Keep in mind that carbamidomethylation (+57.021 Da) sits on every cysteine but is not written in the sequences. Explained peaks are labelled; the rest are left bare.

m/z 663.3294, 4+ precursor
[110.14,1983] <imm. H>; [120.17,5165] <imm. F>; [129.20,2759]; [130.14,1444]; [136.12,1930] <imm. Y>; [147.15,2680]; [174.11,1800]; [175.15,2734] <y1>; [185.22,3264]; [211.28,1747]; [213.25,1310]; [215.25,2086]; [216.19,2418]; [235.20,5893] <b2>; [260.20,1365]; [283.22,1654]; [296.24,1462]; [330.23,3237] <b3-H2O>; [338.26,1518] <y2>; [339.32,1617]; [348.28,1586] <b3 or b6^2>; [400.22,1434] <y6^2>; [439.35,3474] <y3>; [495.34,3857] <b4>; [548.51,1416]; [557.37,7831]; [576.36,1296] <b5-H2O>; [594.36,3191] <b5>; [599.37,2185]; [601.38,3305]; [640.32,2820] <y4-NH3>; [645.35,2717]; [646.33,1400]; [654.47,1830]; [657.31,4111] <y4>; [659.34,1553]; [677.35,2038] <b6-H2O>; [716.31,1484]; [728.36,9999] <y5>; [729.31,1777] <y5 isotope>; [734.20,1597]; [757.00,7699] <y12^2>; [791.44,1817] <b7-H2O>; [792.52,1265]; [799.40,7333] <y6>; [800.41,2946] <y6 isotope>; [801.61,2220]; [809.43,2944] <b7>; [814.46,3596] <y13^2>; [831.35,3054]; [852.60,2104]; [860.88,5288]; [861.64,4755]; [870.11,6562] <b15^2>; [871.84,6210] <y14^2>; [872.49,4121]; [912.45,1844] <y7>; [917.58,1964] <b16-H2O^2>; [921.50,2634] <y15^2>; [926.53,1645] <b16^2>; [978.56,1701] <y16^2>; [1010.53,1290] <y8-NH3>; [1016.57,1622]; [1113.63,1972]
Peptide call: HPLFVTNVDDTRLDDIAAW(diox)TYR (very likely)
Modifications: dioxidation on W19 | Formula: C118H176N32O38 | Share of listed intensity explained: 58% | Bond coverage: 15 of 21 | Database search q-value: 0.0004 | Observed mass: 2649.288 Da | Order taken from the database: H1-P2, L3-F4, T11-D15

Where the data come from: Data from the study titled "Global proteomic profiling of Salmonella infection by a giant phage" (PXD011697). The sample material stems from Salmonella phage SPN3US. Recorded for this sample: material: cells; medium: M9CA medium with glucose. The sample was digested using trypsin. Instrument of acquisition: Orbitrap Fusion Lumos. Fragment tolerance: 0.5 m/z.